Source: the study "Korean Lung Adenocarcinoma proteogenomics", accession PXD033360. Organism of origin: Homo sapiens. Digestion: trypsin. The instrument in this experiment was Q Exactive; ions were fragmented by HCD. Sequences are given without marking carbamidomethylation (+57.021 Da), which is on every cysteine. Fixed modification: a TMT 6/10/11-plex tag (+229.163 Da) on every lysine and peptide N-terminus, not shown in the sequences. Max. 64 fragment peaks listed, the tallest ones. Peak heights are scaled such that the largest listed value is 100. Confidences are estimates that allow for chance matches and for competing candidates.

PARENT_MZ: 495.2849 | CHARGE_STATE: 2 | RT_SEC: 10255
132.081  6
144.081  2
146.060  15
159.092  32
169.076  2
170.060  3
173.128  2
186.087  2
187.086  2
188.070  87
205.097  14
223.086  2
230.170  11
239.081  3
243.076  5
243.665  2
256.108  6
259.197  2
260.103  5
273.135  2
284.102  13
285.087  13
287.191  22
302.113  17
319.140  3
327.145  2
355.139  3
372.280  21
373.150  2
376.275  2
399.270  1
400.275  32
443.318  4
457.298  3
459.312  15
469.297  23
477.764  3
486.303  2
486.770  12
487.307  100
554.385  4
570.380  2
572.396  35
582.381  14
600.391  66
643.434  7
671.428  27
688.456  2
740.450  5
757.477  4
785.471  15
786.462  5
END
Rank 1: GISLANW - 0.99
PTMs: only the fixed ones
Elemental formula: C43[13C]4H73N10[15N]O12
Theoretical neutral mass: 988.5545 Da
Error: +0.8 ppm
Explained intensity: 70%
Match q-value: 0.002
Protein match: Lysozyme C (LYZ, P61626)
Location: 40-46
Measured neutral mass: 988.555 Da
Assignments: 205.097: y(1) | 319.140: y(2) | 287.191: b(1) | 400.275: b(2) | 487.307: b(3) | 600.391: b(4) | 671.428: b(5) | 785.471: b(6) | 187.086: y(1)-H2O | 302.113: y(2)-NH3 | 373.150: y(3)-NH3 | 469.297: b(3)-H2O | 582.381: b(4)-H2O | 259.197: a(1) | 372.280: a(2) | 459.312: a(3) | 572.396: a(4) | 643.434: a(5) | 757.477: a(6) | 486.770: p-NH3++ | 186.087: int. AN | 159.092: W immonium | 230.170: tag ion